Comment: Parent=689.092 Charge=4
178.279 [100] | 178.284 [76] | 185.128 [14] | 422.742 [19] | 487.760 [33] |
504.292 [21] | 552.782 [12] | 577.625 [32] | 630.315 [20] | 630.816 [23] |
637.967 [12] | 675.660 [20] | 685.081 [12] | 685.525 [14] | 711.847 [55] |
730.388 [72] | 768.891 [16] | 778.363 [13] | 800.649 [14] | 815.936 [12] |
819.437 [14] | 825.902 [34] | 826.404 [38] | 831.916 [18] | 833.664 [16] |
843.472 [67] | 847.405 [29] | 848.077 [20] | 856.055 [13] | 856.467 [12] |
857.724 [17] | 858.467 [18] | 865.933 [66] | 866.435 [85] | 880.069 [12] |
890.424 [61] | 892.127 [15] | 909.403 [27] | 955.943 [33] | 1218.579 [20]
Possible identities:
1) RIYAPELMEDLYSEANPLTDREK (90%)
Modifications: none
Calculated mass: 2752.3378 Da
Intensity explained: 41%
Cleavages seen: 9 of 22
Taxon: Bacillus subtilis
Precursor neutral mass: 2752.339 Da
Marked peaks: 487.760: b8^2+, 504.292: b4, 630.315: y11^2+, 630.816: y11^2+ iso1, 711.847: y12^2+, 730.388: b6, 825.902: y14^2+, 826.404: y14^2+ iso1, 843.472: b7, 858.467: y7, 890.424: y15^2+, 955.943: y16^2+, 1218.579: b10

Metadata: Sample organism: Bacillus subtilis subsp. subtilis str. 168. In-cell crosslinking mass spectrometry with the cleavable crosslinker DSSO was used to map protein-protein interactions in Bacillus subtilis. For this dataset the soluble proteome of crosslinked cells was separated by protein size exclusion chromatography into pools, each digested, with crosslinked peptides enriched and fractionated by cation exchange and peptide size exclusion chromatography before LC-MS; results were used to validate AlphaFold-Multimer models. Experimental condition: strain: 168; material: cells, soluble proteome; treatment: in-cell crosslinking with DSSO; extract: crosslinked peptides enriched by cation exchange and size exclusion chromatography. Enzyme used for proteolysis: trypsin. The peptides were measured on Orbitrap Fusion Lumos.